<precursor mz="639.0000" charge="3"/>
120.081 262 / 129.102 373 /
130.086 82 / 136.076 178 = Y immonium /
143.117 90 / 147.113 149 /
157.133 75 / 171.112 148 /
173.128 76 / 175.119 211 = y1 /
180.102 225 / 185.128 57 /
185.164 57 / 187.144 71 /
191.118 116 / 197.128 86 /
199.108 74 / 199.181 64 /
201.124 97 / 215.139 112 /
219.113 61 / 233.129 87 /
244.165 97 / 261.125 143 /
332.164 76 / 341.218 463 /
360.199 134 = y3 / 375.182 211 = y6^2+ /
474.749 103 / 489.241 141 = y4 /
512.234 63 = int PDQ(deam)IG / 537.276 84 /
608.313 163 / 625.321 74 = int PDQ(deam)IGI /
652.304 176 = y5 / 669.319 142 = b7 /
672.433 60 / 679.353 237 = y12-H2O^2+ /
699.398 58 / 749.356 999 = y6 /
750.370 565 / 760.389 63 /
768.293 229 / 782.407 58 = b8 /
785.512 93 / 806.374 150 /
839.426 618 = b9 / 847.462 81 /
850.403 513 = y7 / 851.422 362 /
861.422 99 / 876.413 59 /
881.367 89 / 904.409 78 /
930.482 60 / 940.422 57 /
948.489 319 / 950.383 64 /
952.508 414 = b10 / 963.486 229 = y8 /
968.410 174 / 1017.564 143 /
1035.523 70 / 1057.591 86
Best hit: AGAKPDQ(deam)IGIITPYEGQR
Confidence: firm
PTMs: deamidation on Q7; Calculated mass: 1913.9847 Da; Precursor error: -3.4 ppm; Backbone bonds with an ion: 10 of 17; Source protein: Regulator of nonsense transcripts 1 (UPF1, Q92900); Protein positions: 794-811; Species: Homo sapiens; Observed mass: 1913.978 Da; Residues whose order the peaks leave open: A1-Q7, G16-Q17

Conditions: Source organism: Homo sapiens. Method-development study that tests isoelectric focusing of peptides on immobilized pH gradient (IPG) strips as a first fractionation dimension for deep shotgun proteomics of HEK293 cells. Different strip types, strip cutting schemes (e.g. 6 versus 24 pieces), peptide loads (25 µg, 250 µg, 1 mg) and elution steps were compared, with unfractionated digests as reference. Experimental condition: run type: fraction series; strain: HEK293; material: cells; dose: 250 µg peptide; fraction: 05. Peptides were generated by digestion with trypsin. For these spectra the fragmentation method was HCD.